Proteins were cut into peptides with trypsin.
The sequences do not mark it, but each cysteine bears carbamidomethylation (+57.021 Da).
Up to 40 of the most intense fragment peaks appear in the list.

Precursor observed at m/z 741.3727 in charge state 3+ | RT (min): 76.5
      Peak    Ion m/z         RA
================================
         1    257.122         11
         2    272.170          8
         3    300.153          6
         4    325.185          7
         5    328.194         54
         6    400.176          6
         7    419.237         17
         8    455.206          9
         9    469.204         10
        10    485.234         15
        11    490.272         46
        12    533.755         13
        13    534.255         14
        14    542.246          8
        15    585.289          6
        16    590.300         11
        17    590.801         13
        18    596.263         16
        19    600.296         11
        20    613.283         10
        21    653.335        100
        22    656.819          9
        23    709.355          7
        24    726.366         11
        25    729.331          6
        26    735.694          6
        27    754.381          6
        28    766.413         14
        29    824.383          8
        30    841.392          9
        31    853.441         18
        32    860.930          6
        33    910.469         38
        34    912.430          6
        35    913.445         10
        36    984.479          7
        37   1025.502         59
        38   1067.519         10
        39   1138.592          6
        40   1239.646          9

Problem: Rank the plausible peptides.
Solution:
  AANVEGAIDAATIDGSLYAFPR (99%)

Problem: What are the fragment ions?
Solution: 653.34 y(5), 1025.50 y(9), 490.27 y(4), 910.47 y(8), 853.44 y(7), 419.24 y(3), 596.26 b(7)-NH3, 485.23 b(5), 766.41 y(6), 257.12 b(3), 726.37 b(8), 613.28 b(7), 1067.52 b(12)-NH3, 841.39 b(9), 1239.65 y(11), 542.25 b(6), 824.38 b(9)-NH3, 272.17 y(2), 709.36 b(8)-NH3, 1138.59 y(10), 585.29 a(7), 300.15 int. AID, 912.43 b(10), 860.93 y(17)-NH3 2+, 400.18 int. NVEG, 735.69 precursor-NH3 3+